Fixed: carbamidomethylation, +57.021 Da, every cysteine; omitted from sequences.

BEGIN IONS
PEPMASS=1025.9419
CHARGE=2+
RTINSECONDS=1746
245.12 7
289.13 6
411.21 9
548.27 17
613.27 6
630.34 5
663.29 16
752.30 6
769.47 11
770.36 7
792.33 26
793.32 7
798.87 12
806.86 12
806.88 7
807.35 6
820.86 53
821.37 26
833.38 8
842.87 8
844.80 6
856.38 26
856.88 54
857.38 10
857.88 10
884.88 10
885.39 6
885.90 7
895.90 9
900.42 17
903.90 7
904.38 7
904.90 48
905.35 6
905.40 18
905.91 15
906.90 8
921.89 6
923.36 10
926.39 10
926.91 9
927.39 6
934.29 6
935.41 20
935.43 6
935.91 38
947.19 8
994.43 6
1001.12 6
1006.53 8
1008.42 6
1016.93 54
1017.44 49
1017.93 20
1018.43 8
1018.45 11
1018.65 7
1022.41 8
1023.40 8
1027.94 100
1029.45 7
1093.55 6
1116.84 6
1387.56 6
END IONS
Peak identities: 411.21 is y4; 548.27 is y5; 630.34 is b10++; 663.29 is y6; 752.30 is b12++; 769.47 is y13-H2O++; 792.33 is y7; 793.32 is y7 isotope; 820.86 is b13++; 856.38 is y14++ or b14++; 884.88 is b15++; 895.90 is y15-H2O++; 900.42 is b7; 904.90 is y15++; 923.36 is y8; 935.91 is b16++; 1016.93 is precursor-H2O++; 1022.41 is y9; 1029.45 is b8
Top hit: (ac)-AEPRQEFEVMEDHAGTY (confidence 99%)
Formula: C88H127N23O32S
Intensity explained: 39%
Cleavages seen: 10 of 16
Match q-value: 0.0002
Organism: Homo sapiens
Measured neutral mass: 2049.869 Da
Order not fixed by the main ion series: A1-E2, P3-F7, A14-G15

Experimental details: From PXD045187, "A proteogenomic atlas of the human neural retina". Sample from Homo sapiens. The digestion used chymotrypsin. MS instrument: timsTOF Pro 2. Expect fragment mass errors of up to 0.5 m/z.